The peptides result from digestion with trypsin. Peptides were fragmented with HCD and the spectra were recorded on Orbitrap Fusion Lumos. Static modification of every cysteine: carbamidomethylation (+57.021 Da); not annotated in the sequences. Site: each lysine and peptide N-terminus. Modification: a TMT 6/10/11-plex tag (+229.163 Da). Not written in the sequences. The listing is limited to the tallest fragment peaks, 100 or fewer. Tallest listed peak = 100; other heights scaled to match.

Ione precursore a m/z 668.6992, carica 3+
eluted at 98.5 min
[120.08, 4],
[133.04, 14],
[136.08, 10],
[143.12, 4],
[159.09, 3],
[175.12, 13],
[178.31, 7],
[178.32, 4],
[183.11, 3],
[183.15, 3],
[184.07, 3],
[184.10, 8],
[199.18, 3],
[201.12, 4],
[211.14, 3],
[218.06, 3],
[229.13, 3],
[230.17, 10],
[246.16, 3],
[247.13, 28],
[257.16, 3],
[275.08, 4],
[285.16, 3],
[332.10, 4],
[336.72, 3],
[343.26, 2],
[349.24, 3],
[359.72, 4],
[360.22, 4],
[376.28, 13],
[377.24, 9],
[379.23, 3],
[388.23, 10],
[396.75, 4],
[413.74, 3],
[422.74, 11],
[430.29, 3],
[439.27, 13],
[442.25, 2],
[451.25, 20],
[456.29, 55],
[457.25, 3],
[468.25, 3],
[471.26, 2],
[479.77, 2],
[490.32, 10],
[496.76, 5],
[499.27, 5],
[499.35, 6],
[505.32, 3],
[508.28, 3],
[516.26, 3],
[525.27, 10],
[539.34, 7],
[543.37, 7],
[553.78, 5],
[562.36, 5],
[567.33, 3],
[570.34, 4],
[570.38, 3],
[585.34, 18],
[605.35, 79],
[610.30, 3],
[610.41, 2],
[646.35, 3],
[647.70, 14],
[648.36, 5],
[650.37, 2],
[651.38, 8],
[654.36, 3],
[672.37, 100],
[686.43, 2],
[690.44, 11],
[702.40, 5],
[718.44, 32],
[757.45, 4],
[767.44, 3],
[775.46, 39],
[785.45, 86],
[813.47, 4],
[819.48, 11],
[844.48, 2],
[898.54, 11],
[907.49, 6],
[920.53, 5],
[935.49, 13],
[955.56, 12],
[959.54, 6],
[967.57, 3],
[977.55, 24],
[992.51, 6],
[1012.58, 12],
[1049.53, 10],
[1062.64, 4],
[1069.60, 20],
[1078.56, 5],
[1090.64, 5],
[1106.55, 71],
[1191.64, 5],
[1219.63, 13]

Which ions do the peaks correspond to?
175.12 [y1 +R], 246.16 [y2 +A], 456.29 [y4 +PL], 585.34 [y5 +E], 672.37 [y6 +S], 785.45 [y7 +L], 898.54 [y8 +L], 955.56 [y9 +G], 1012.58 [y10 +G], 1069.60 [y11 +G], 377.24 [b1 +F], 490.32 [b2 +I], 605.35 [b3 +D], 718.44 [b4 +I], 775.46 [b5 +G], 935.49 [b6 +C], 992.51 [b7 +G], 1049.53 [b8 +G], 1106.55 [b9 +G], 1219.63 [b10 +L], 229.13 [y2-17], 439.27 [y4-17], 567.33 [y5-18], 654.36 [y6-18], 767.44 [y7-18], 757.45 [b5-18], 349.24 [a1], 690.44 [a4], 907.49 [a6], 1078.56 [a9], 1191.64 [a10], 183.11 [internal LS-18], 183.15 [internal PL-28], 201.12 [internal LS], 211.14 [internal PL], 218.06 [internal GC], 275.08 [internal GCG], 285.16 [internal GGGL], 332.10 [internal GCGG], 120.08 [imm. F], 133.04 [imm. C(cam)], 230.17 [tag ion]

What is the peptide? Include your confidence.
- FIDIGCGGGLLSEPLAR (very strong, 99%)